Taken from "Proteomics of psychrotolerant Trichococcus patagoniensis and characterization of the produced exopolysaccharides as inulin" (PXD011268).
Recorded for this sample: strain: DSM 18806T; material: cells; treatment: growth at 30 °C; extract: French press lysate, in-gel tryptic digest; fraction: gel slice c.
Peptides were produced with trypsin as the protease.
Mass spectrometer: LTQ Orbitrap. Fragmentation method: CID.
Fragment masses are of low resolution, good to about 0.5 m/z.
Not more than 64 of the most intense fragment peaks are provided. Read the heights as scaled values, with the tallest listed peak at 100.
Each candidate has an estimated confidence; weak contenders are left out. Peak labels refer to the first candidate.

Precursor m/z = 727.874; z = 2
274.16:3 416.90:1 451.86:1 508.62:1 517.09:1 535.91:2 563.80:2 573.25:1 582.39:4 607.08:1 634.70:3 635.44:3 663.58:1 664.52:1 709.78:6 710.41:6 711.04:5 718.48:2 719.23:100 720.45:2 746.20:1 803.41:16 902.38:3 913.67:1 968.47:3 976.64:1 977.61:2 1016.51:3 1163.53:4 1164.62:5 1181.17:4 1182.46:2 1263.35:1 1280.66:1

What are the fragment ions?
y7 = 803.41 | y8 = 902.38 | y9 = 1016.51 | b11 = 1280.66 | b5-NH3 = 635.44 | b10-NH3 = 1164.62 | parent-H2O^2+ = 719.23

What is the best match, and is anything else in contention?
QYFNVGTKNEVR (confident, 99%)

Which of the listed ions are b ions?
b11.